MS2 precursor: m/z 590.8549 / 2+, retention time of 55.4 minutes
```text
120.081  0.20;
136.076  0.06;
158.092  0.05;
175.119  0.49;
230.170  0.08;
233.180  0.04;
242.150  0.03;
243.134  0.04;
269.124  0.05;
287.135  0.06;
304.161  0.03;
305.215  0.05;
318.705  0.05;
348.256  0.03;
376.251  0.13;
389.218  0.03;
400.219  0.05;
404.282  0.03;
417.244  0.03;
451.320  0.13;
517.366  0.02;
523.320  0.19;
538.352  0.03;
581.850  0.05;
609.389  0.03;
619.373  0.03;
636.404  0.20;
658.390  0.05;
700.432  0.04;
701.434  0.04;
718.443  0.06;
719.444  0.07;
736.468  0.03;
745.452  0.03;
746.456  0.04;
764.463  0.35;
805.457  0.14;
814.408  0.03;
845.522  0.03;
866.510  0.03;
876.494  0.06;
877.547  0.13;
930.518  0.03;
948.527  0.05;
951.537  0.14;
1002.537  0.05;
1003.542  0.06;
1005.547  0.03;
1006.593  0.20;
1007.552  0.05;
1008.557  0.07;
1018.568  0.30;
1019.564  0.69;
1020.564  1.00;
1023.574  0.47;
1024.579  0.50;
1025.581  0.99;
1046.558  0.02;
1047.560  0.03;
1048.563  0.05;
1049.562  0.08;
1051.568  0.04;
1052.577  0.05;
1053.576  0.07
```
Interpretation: [TMTpro]-AFLQLER
Estimated confidence: 0.99
PTMs: a TMTpro tag on the N-terminus
Theoretical neutral mass: 1179.6936 Da
Precursor error: +1.4 ppm
Bonds covered: 6 of 6
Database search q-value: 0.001
Neutral mass: 1179.695 Da
Annotation:
m/z 120.081: immonium F
m/z 158.092: y1-17
m/z 175.119: y1
m/z 287.135: y2-17
m/z 304.161: y2
m/z 305.215: cleaved tag
m/z 348.256: a1
m/z 376.251: b1
m/z 389.218: internal FLQ
m/z 400.219: y3-17
m/z 417.244: y3
m/z 523.320: b2
m/z 581.850: precursor-18^2+
m/z 636.404: b3
m/z 658.390: y5
m/z 736.468: a4
m/z 746.456: b4-18
m/z 764.463: b4
m/z 805.457: y6
m/z 877.547: b5
m/z 1006.593: b6

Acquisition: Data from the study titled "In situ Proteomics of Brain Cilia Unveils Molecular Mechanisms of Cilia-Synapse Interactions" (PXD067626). The biological material was derived from Mus musculus. The peptides come from proteins digested with trypsin. Spectra were acquired by HCD fragmentation.